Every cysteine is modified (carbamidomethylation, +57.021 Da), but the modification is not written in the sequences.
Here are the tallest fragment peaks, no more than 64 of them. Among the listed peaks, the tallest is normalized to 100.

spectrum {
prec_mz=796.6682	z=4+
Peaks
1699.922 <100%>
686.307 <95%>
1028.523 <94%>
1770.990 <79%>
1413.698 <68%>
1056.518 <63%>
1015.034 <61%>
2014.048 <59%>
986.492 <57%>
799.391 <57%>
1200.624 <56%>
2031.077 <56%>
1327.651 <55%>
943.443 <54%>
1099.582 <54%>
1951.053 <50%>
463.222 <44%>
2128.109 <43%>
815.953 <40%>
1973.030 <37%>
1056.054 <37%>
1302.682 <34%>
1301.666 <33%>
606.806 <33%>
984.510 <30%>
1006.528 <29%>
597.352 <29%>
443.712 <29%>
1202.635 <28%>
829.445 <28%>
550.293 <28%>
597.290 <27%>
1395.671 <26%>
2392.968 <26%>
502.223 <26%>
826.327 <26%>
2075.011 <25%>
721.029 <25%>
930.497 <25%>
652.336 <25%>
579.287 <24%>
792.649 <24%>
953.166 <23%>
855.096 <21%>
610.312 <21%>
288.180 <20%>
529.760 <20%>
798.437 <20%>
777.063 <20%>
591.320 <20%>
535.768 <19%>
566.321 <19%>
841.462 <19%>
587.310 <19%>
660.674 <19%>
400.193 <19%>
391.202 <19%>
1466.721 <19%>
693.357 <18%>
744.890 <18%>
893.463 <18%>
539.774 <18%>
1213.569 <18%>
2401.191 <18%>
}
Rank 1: FYHHTISGIVGNSAATLLTTIEEMHLLSK, probability 0.90
Modifications: none
Chemical formula: C143H227N37O43S
Calculated monoisotopic mass: 3182.6434 Da
Mass error: +0.1 ppm
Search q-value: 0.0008
Protein match: Conserved oligomeric Golgi complex subunit 6 (Cog6, Q8R3I3)
Measured neutral mass: 3182.644 Da
Order taken from the database: F1-T5, N12-S13, A15-L18, E22-K29
Explained peaks:
mz,ion
400.193,b6++
443.712,b7++
463.222,b8-H2O++
550.293,y9++
606.806,b11++
686.307,b5
799.391,b6
841.462,y15-H2O++
943.443,b8
986.492,y8
1006.528,y19-NH3++
1015.034,y19++
1028.523,a9
1056.054,y20-NH3++
1056.518,b9
1099.582,y9
1200.624,y10
1301.666,y11
1395.671,b13-H2O
1413.698,b13
1466.721,b14-H2O
1699.922,y15
1770.990,y16
2128.109,y20

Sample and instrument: Material from Mus musculus was analysed. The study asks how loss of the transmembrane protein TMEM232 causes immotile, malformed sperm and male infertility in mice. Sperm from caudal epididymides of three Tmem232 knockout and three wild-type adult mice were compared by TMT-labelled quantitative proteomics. The enzyme used for digestion was trypsin. These spectra were measured on timsTOF Pro. Fragment peaks have been charge-reduced to 1+ wherever their charge could be determined.